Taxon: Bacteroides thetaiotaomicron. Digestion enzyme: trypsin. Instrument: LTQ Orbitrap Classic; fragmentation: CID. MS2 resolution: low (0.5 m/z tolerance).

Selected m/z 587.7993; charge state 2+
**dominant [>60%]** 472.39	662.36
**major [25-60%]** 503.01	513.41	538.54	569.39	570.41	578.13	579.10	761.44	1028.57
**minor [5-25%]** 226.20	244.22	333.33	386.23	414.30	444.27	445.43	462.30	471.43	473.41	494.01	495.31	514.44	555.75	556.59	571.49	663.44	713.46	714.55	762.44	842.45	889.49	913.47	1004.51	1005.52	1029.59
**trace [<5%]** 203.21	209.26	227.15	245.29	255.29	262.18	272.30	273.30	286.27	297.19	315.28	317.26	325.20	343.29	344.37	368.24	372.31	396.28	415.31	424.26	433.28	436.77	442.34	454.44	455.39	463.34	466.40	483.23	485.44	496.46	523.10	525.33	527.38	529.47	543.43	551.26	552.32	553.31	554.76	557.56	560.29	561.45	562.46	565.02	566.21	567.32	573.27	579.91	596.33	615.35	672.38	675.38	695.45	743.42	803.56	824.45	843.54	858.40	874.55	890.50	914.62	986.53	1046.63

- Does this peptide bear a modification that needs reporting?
  Nope.

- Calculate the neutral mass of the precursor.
  1173.584 Da, the result of (m/z minus 1.00728) times 2.

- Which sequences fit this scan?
  1. VADKVAEEADK (99%)

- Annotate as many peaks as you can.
  244.22 y2-H2O, 262.18 y2, 286.27 b3, 315.28 y3-H2O, 333.33 y3, 386.23 a4, 396.28 b4-H2O, 414.30 b4, 415.31 b4 isotope, 444.27 y4-H2O, 445.43 y8^2+, 462.30 y4, 463.34 y4 isotope, 495.31 b5-H2O, 503.01 y9^2+, 513.41 b5, 514.44 b5 isotope, 538.54 y10^2+, 573.27 y5-H2O, 579.10 precursor-H2O^2+, 662.36 y6, 663.44 y6 isotope, 695.45 b7-H2O, 713.46 b7, 714.55 b7 isotope, 743.42 y7-H2O, 761.44 y7, 762.44 y7 isotope, 842.45 b8, 843.54 b8 isotope, 889.49 y8, 890.50 y8 isotope, 913.47 b9, 914.62 b9 isotope, 1004.51 y9, 1005.52 y9 isotope, 1028.57 b10, 1029.59 b10 isotope

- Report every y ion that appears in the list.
  y2, y3, y4, y6, y7, y8, y9 and y10.

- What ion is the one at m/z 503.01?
  m/z 503.01 is identified as y9^2+, representing the last 9 residues (DKVAEEADK), charge 2+.

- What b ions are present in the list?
  b3, b4, b5, b7, b8, b9 and b10.